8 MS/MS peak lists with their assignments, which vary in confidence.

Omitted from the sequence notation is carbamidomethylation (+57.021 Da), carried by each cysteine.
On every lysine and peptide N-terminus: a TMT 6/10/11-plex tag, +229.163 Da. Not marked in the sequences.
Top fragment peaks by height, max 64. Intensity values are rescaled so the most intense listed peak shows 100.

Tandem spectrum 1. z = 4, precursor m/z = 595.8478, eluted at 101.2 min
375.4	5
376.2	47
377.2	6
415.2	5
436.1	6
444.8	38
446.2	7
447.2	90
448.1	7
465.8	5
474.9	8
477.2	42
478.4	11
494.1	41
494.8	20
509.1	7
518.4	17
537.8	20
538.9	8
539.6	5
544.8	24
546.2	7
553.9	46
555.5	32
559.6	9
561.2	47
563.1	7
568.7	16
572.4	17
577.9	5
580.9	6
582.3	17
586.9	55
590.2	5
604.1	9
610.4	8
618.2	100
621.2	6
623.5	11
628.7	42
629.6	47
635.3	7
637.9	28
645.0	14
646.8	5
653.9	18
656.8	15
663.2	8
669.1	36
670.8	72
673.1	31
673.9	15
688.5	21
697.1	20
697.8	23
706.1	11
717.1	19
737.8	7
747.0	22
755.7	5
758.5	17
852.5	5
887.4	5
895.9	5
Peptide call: ATTLSNAVSSLASTGLSLTK - 99%
Identified fragments: 376.2 -> y1 | 377.2 -> y1 isotope | 474.9 -> y7 2+ | 477.2 -> y2 | 518.4 -> y8 2+ | 553.9 -> y9 2+ | 572.4 -> y3-H2O or b10-H2O 2+ | 610.4 -> y10 2+ | 637.9 -> b11 2+ | 653.9 -> y11 2+ | 697.8 -> y12 2+ | 717.1 -> b13 2+ | 747.0 -> y13 2+ | 758.5 -> b14-H2O 2+ | 852.5 -> b16 2+

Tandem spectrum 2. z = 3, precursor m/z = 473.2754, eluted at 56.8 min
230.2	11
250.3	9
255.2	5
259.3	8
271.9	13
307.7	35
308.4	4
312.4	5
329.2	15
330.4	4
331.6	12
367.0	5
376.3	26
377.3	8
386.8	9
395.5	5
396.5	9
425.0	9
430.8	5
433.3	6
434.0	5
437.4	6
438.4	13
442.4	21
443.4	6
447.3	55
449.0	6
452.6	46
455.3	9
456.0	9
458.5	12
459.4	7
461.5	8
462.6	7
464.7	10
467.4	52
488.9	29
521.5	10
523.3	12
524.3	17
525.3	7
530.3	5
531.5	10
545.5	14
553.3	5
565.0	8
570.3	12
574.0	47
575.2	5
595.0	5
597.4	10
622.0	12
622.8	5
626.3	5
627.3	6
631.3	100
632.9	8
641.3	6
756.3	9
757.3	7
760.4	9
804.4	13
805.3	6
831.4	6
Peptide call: LRDYAQLGPR - 99%
Identified fragments: 250.3 -> b2 2+ | 271.9 -> y2 | 307.7 -> b3 2+ | 329.2 -> y3 | 425.0 -> b5 2+ | 442.4 -> y4 | 443.4 -> y4 isotope | 467.4 -> p-H2O 3+ | 488.9 -> b6 2+ | 545.5 -> b7 2+ | 565.0 -> b8-H2O 2+ | 570.3 -> y5 | 574.0 -> b8 2+ | 597.4 -> b3-NH3 | 641.3 -> y6 | 760.4 -> b4-NH3 | 804.4 -> y7 | 805.3 -> y7 isotope

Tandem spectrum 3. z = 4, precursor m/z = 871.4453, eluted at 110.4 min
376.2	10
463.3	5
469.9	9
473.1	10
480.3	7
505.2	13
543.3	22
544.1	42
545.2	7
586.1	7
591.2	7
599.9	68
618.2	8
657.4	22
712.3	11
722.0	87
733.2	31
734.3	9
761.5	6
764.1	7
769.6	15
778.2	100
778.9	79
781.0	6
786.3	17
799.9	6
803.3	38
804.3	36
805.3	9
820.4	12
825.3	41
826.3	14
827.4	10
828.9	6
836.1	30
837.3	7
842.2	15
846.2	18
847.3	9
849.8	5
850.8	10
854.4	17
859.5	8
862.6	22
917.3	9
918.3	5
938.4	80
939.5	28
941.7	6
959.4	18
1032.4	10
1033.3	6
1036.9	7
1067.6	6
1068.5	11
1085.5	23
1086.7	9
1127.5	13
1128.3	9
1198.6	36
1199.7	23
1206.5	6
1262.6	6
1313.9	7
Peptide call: DNNPVVM[Oxidation]LENELMYGVAFELPAEAQSK - 45%; alternatively DNNPVVMLENELM[Oxidation]YGVAFELPAEAQSK - 40%
The site of the modification is ambiguous.
Identified fragments for the first candidate: 376.2 -> y1 | 463.3 -> y2 | 480.3 -> y7 2+ | 769.6 -> b5 | 862.6 -> y6 | 941.7 -> y7-H2O | 959.4 -> y7 | 1032.4 -> b16 2+ | 1068.5 -> b17 2+ | 1262.6 -> b20 2+

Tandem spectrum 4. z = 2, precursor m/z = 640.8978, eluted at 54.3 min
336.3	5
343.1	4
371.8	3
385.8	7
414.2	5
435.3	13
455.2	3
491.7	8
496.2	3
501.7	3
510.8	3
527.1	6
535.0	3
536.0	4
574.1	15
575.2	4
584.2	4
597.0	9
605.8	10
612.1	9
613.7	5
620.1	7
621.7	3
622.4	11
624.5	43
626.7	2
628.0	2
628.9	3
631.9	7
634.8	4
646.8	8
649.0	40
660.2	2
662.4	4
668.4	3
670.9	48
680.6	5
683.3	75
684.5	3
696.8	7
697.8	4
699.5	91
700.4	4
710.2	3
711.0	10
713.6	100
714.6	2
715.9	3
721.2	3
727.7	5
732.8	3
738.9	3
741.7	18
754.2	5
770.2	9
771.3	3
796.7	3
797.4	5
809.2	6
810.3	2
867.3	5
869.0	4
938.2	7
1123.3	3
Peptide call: LALGPQPSLR - 90%
Identified fragments: 343.1 -> b1 | 414.2 -> b2 | 527.1 -> b3 | 584.2 -> b4 | 754.2 -> y7 | 809.2 -> b6 | 810.3 -> b6 isotope | 867.3 -> y8 | 938.2 -> y9

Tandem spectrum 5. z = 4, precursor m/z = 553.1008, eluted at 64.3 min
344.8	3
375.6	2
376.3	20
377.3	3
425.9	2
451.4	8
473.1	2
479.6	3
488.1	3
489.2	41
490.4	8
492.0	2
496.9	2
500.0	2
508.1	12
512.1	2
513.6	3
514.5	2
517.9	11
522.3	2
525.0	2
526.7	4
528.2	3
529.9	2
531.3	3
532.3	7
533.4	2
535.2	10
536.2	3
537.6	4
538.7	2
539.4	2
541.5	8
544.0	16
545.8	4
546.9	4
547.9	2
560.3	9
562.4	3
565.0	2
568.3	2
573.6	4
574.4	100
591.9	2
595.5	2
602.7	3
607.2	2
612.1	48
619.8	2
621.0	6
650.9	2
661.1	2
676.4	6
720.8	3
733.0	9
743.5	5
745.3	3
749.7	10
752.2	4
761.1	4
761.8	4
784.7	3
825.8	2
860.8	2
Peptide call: KLMHQAALLGQALK - 99%
Identified fragments: 376.3 -> y1 | 377.3 -> y1 isotope | 489.2 -> y2 | 508.1 -> b10 3+ | 560.3 -> y3 | 574.4 -> b12 3+ | 612.1 -> b13 3+ | 733.0 -> b9 2+ | 745.3 -> y5

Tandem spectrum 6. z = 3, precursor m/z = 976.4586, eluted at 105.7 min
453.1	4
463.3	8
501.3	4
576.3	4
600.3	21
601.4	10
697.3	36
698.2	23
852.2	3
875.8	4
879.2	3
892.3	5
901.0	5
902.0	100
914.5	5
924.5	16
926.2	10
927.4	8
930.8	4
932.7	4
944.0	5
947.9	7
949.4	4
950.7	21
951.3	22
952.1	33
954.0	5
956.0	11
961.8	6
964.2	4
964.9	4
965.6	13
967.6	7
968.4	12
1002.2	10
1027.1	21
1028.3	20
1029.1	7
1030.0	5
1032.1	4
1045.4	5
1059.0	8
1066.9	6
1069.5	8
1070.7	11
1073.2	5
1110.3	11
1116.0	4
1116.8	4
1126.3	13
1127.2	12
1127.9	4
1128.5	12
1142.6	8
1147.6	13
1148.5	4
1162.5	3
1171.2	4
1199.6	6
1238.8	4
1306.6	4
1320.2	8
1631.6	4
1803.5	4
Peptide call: AAEVPSSVVEDCDNVVTGGDPFYDR - 90%
Identified fragments: 453.1 -> y3 | 501.3 -> b3 | 600.3 -> b4 or y4 | 697.3 -> y5 or b5 | 892.3 -> b15-H2O 2+ | 926.2 -> y8 | 951.3 -> b16 2+ | 1027.1 -> y9 | 1069.5 -> b9 | 1126.3 -> y10 | 1127.2 -> y10 isotope

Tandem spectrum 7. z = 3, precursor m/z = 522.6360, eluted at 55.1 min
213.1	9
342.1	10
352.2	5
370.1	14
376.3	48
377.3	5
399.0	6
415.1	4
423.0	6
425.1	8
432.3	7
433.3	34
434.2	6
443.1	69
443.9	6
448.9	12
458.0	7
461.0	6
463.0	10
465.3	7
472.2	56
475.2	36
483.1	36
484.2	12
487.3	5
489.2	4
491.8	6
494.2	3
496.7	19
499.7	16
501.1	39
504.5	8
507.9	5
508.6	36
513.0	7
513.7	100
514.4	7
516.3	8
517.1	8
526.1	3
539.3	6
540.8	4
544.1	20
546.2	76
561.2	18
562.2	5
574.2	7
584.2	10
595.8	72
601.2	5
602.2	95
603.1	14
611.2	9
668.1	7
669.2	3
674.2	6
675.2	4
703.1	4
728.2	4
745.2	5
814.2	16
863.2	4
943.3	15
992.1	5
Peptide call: GFQDSVEVVK - 90%
Identified fragments: 376.3 -> y1 | 377.3 -> y1 isotope | 432.3 -> b6 2+ | 475.2 -> y2 | 496.7 -> b7 2+ | 517.1 -> p-H2O 3+ | 546.2 -> b8 2+ | 595.8 -> b9 2+

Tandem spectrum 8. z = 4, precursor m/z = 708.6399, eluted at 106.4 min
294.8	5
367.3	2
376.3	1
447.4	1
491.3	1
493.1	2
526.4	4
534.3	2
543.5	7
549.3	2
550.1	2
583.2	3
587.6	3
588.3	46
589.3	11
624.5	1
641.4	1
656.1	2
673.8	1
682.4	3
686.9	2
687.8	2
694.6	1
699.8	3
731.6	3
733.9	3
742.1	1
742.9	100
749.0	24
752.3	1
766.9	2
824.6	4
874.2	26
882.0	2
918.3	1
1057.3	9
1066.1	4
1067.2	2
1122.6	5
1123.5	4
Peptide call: LHANLLCPVDVADVPEGTLPDK - 90%
Identified fragments: 294.8 -> y3 2+ | 526.4 -> b7 2+ | 543.5 -> y8 2+ | 588.3 -> y3 | 589.3 -> y3 isotope | 731.6 -> b11 2+ | 874.2 -> b14 2+ | 882.0 -> y15-H2O 2+ | 1057.3 -> b18-H2O 2+ | 1066.1 -> b18 2+ | 1122.6 -> b19 2+

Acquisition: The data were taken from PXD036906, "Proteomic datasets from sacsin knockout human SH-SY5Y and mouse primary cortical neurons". The material is from Mus musculus. The protein sample was treated with trypsin for digestion. Fragmentation type: CID. MS2 resolution: low (0.5 m/z tolerance).